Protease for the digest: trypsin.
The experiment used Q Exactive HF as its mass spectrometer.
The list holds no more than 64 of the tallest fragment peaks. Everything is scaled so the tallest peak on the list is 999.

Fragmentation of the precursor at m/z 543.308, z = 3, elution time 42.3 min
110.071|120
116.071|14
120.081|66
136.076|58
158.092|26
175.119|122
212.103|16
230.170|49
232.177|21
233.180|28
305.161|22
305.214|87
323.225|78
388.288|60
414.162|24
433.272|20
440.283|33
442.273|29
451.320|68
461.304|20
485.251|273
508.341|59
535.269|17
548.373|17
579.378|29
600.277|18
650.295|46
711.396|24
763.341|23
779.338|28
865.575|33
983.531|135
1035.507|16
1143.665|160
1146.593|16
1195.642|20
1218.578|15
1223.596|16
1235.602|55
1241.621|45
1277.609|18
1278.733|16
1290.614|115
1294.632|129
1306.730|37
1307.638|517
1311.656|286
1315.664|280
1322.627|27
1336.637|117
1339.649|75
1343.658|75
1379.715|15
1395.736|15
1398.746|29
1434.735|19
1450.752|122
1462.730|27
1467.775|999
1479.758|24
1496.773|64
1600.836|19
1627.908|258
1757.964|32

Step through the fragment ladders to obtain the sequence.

The precursor m/z of 543.308 at charge 3+ translates to a neutral mass of 1626.902 Da.

y series, read from the C-terminus, starting from water plus a proton (19.018):
y1 175.119: +156.101 = R
y3 485.251: +310.132 = a gap, perhaps F + Y
y4 600.277: +115.026 = D
y5 763.341: +163.064 = Y
y6 1195.642: +432.301 = K(+304.21)
How far from the last y ion to MH+? 432.27 = Q with the terminal +304.21

With a proton (1.007) as the starting point, the b ladder from the N-terminus reads:
b1 433.272: +432.265 = Q with the terminal +304.21
b2 865.575: +432.303 = K(+304.21)
b4 1143.665: +278.090 = a gap, perhaps D + Y, or F + M, or M + M(+15.99)
b5 1306.730: +163.065 = Y
Subtracting water and the last b ion from MH+: 303.17 = a gap, perhaps F + R

b 1306.730 plus y 175.119 differs from the neutral mass plus two protons by 147.07 = F

Calculated mass 1626.902 Da; matched peptide [TMTpro]-QK[TMTpro]YDYFR.

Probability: 0.99
Peak assignments: F immonium = 120.081, Y immonium = 136.076, y1-NH3 = 158.092, y1 = 175.119, y2-NH3 = 305.161, intact tag = 305.214, b1 = 433.272, y3 = 485.251, y4 = 600.277, y5 = 763.341, b2 = 865.575, b4 = 1143.665, y6 = 1195.642, a5 = 1278.733, b5 = 1306.730, p = 1627.908